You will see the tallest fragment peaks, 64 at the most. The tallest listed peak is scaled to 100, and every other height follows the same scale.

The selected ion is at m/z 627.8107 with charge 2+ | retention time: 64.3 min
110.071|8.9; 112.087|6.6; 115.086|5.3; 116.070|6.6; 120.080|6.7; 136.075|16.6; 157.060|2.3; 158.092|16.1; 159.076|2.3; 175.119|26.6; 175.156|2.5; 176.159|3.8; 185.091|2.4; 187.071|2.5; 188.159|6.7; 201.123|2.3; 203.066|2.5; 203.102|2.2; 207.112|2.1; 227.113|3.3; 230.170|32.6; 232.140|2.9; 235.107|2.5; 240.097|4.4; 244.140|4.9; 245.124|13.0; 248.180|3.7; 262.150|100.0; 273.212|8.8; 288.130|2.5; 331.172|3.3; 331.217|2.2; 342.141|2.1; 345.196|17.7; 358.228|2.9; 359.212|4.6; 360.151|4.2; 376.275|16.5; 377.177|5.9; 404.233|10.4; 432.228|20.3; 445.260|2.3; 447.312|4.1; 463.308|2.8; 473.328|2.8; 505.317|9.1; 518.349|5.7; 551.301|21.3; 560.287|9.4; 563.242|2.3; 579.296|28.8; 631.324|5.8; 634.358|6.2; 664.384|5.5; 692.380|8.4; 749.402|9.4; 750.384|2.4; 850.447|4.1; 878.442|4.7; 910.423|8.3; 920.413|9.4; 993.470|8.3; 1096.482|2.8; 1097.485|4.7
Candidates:
#1 (tmt)-DSFIGEN(deam)SR 99%
PTMs: a TMT 6/10/11-plex tag on the N-terminus and deamidation on N7; Theoretical neutral mass: 1253.6091 Da; Intensity explained: 67%; Cleavages seen: 8 of 8; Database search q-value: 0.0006; Measured neutral mass: 1253.607 Da; Order not fixed by the main ion series: none
Peak identities:
175.12,y1 +R
262.15,y2 +S
377.18,y3 +N(deam)
563.24,y5 +GE
910.42,y8 +SFI
345.20,b1 +(tmt)-D
432.23,b2 +S
579.30,b3 +F
692.38,b4 +I
749.40,b5 +G
878.44,b6 +E
993.47,b7 +N(deam)
158.09,y1-NH3
244.14,y2-H2O
245.12,y2-NH3
360.15,y3-NH3
404.23,a2
551.30,a3
664.38,a4
850.45,a6
159.08,internal GE-CO
187.07,internal GE
203.07,internal N(deam)S
207.11,internal SF-CO
235.11,internal SF
112.09,imm R-NH3
120.08,imm F
230.17,whole tag

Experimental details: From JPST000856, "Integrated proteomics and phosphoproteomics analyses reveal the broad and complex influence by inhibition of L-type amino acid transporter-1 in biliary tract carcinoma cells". This sample is of Homo sapiens origin. Cells treated with JPH203 for 1 day; proteins digested, TMT-labelled, phosphopeptides enriched by immobilized metal affinity chromatography (IMAC) or whole proteome analysed; fractionated; LC-MS/MS on Q Exactive with MS2-based TMT quantitation. Sample details: strain: KKU-213; material: biliary tract cancer cells; extract: whole proteome. Proteolysis was carried out with trypsin. MS instrument: Q Exactive.